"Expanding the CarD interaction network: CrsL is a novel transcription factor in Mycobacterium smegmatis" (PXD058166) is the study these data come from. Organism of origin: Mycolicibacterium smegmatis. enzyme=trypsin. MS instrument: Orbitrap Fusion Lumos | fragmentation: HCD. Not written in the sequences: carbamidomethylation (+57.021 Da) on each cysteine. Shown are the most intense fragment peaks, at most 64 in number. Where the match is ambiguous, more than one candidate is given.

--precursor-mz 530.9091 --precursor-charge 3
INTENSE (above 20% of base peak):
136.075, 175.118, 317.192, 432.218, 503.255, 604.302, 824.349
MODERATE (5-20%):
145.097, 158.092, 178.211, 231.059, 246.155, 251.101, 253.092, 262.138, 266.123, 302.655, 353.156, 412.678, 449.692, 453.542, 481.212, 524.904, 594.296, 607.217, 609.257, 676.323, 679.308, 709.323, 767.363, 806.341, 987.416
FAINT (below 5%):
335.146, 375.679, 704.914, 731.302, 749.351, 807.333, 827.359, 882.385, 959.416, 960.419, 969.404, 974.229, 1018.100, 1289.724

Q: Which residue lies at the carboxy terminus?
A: That is arginine (R).

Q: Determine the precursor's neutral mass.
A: By the relation M = (m/z − 1.00728) × 3, M is 1589.705 Da.

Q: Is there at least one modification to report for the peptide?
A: No, none to report.

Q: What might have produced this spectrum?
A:
- SQHQLDDYTADAAR (prob. 0.99)

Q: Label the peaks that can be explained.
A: {"503.255": "y5", "604.302": "y6", "136.075": "immonium Y", "432.218": "y4", "317.192": "y3", "824.349": "b7", "175.118": "y1", "709.323": "b6", "481.212": "b4", "524.904": "precursor-H2O+++", "594.296": "b5", "987.416": "b8", "266.123": "internal QH", "353.156": "b3", "412.678": "b7++", "246.155": "y2", "767.363": "y7", "231.059": "internal DD", "302.655": "y6++", "679.308": "y12-H2O++", "158.092": "y1-NH3", "806.341": "b7-H2O", "335.146": "b3-H2O", "882.385": "y8", "749.351": "y7-H2O", "969.404": "b8-H2O", "960.419": "a8 isotope", "959.416": "a8"}

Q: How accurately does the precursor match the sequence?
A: The computed m/z is 530.9096; the error is therefore -1.0 ppm.

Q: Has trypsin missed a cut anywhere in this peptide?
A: No site was missed.